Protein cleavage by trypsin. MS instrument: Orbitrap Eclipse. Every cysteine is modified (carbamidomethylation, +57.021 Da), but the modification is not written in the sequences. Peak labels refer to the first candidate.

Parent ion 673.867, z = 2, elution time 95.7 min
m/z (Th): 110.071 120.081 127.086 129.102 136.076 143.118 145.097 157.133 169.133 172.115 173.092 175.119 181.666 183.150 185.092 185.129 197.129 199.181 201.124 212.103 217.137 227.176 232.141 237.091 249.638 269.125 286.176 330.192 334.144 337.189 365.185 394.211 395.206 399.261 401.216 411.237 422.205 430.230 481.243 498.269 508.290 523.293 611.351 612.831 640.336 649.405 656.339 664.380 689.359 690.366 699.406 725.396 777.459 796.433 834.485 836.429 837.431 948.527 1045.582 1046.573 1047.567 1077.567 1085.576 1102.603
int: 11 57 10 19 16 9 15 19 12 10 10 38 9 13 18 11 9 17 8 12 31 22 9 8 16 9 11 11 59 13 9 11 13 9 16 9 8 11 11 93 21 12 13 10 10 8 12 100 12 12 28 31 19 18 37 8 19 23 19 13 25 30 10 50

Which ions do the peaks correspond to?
{"y1 +R": 175.119, "y2 +G": 232.141, "y3 +Y": 395.206, "y4 +L": 508.290, "y6 +GV": 664.380, "y7 +I": 777.459, "y8 +G": 834.485, "y9 +N": 948.527, "y10 +P": 1045.582, "y10^2+": 523.293, "y11 +G": 1102.603, "y11-NH3": 1085.576, "a2": 217.137, "int(GPN)": 269.125, "immonium Y": 136.076}

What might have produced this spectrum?
MLGPNGIGVLYGR [0.99]
Probably mixed in: TAIIIHAGADNFANIPPER/3 at m/z 674.02, with b2 173.092, b3 286.176, b4 399.261, y3 401.216, y4 498.269, y5 611.351, b6 649.405, y6 725.396, y7 796.433, b11 1077.567